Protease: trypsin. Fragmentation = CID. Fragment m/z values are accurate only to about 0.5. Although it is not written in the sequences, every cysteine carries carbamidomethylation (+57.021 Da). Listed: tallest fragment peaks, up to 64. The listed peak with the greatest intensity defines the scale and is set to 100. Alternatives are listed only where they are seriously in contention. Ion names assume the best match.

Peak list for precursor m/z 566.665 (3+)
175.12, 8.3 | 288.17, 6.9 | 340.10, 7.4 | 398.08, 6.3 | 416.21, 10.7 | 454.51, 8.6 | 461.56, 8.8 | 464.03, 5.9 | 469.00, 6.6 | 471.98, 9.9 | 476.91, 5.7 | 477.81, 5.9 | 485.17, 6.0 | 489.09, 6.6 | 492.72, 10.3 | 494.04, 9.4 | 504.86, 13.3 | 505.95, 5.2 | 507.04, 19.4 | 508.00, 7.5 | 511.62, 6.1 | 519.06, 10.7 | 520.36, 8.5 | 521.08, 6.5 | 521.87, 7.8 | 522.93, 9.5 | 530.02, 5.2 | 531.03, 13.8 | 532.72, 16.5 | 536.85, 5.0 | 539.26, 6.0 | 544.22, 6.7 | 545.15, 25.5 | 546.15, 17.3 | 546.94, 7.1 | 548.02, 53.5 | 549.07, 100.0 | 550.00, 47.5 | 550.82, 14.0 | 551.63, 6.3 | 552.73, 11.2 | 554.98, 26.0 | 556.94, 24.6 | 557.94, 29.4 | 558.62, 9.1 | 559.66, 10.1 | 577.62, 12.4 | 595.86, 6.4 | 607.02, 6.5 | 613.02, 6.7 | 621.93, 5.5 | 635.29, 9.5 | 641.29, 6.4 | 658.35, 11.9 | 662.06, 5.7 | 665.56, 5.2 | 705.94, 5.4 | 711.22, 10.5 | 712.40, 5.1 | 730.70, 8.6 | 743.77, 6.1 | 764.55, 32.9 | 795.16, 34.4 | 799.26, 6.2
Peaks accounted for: 175.12 [y1 +R], 288.17 [y2 +L], 416.21 [y3 +Q], 545.15 [y4 +E], 658.35 [y5 +L], 764.55 [y13^2+], 485.17 [b5], 711.22 [b7 +LL], 577.62 [b11^2+], 705.94 [b13^2+ +EQ], 641.29 [y5-NH3], 712.40 [b7 isotope]
Peptide matches:
#1 AVNSLLLSELLEQLR | probable
Mods: none
Formula: C75H132N20O24
Theoretical neutral mass: 1696.9723 Da
Intensity explained: 17%
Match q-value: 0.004